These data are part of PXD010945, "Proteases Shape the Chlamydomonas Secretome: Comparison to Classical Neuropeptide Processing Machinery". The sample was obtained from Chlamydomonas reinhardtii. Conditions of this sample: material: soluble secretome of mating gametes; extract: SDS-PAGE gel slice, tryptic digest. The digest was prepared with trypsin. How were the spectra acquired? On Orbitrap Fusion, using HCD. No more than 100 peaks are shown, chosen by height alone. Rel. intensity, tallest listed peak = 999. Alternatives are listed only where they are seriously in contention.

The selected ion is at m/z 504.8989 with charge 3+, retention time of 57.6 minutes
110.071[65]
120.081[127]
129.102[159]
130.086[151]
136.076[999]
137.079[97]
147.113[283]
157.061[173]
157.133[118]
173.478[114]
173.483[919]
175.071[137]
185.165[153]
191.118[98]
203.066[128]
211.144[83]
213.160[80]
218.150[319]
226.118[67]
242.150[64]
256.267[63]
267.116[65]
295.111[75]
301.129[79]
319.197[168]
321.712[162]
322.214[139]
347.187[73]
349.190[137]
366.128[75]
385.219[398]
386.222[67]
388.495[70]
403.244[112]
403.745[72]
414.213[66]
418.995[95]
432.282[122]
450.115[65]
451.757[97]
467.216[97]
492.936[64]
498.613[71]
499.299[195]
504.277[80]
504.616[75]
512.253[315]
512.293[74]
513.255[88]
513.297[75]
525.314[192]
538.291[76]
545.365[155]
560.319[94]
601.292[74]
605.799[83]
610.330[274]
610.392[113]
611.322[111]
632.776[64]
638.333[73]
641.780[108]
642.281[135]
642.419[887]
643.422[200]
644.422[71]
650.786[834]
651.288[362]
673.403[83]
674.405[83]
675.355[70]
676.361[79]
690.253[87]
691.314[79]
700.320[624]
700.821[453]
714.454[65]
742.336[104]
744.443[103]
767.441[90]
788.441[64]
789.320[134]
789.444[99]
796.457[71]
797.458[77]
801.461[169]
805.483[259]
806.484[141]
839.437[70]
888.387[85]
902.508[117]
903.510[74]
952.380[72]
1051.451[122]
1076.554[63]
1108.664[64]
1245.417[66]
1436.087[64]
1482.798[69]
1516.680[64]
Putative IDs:
* [Acetyl]-AVDREEC[Carbamidomethyl]VYMAK | 99%
Calculated monoisotopic mass: 1511.6749 Da
Error: +0.0 ppm
Bond coverage: 8 of 11
From protein: 14-3-3-like protein (P52908)
Residues: 2-13
Species: Chlamydomonas reinhardtii
Stretches of unproven order: D3-E6
Interpreted peaks: y1 = 147.11, y2 = 218.15, y3 = 349.19, y4 = 512.25, y5 = 611.32, y10++ = 650.79, y11++ = 700.32, y11+++ = 467.22, b6 = 742.34, y1-H2O = 129.10, y1-NH3 = 130.09, y10-H2O++ = 641.78, y11-H2O++ = 691.31, Imm-Y = 136.08, Imm-Y isotope = 137.08, y4 isotope = 513.26, y10-H2O++ isotope = 642.28, y10++ isotope = 651.29, y11++ isotope = 700.82
Probably co-isolated: RLDPQTGAIYHLK/3 at m/z 504.62, with b3 = 385.22, y4 = 560.32, b5 = 610.33, y5 = 673.40, y6 = 744.44, y7 = 801.46, b8 = 839.44, y8 = 902.51